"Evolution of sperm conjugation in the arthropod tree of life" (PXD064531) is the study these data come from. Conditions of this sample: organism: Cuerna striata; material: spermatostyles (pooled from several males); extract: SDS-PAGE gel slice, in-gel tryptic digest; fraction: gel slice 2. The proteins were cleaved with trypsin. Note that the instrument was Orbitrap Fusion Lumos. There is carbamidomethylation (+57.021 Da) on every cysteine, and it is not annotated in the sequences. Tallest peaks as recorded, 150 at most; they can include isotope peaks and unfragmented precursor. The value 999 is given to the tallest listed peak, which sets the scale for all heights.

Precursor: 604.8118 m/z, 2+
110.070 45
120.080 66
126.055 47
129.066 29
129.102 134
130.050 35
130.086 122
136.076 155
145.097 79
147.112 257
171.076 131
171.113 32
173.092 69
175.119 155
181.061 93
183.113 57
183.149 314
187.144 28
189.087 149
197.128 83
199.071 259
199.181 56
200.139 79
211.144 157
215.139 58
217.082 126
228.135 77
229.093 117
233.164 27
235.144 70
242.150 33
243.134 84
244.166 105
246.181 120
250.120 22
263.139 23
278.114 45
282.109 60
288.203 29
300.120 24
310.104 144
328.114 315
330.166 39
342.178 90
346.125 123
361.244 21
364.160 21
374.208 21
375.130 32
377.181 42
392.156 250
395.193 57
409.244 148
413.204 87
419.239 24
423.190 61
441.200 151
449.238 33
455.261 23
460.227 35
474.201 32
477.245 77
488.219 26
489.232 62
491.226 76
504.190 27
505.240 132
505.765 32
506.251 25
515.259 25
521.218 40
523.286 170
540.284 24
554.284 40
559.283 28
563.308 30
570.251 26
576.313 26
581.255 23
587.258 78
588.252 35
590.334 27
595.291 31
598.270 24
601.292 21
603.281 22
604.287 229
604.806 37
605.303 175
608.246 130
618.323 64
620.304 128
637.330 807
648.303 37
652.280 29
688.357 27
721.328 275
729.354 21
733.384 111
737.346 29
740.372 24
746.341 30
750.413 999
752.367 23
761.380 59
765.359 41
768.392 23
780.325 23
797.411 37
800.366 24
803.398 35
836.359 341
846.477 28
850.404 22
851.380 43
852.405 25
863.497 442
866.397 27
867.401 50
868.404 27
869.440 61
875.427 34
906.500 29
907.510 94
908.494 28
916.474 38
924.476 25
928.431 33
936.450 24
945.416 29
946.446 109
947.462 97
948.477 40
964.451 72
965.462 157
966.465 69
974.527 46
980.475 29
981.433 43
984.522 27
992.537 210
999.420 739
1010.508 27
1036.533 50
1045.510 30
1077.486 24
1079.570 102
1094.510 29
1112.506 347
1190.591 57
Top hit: ESELLNNYVK
How sure: very strong, 99%
Modifications: none; Elemental formula: C53H85N13O19; Theoretical neutral mass: 1207.6085 Da; Intensity explained: 47%; Cleavages seen: 9 of 9; Measured neutral mass: 1207.609 Da
Assigned peaks: 129.102 y1-H2O, 130.086 y1-NH3, 136.076 immonium Y, 147.112 y1, 189.087 a2, 199.071 b2-H2O, 200.139 int LN-CO, 215.139 int EL-CO, 217.082 b2, 228.135 int LN, 229.093 int NN, 235.144 int YV-CO, 243.134 int EL, 246.181 y2, 250.120 int NY-CO, 263.139 int YV, 278.114 int NY, 328.114 b3-H2O, 330.166 int SEL, 342.178 int LNN, 346.125 b3, 377.181 int NYV, 392.156 int NNY, 409.244 y3, 441.200 b4-H2O, 455.261 int LLNN, 491.226 int NNYV, 505.240 int LNNY, 523.286 y4, 540.284 y9++, 554.284 b5-H2O, 604.806 precursor++, 620.304 y5-NH3, 637.330 y5, 733.384 y6-NH3, 750.413 y6, 846.477 y7-NH3, 863.497 y7, 974.527 y8-H2O, 992.537 y8, 1079.570 y9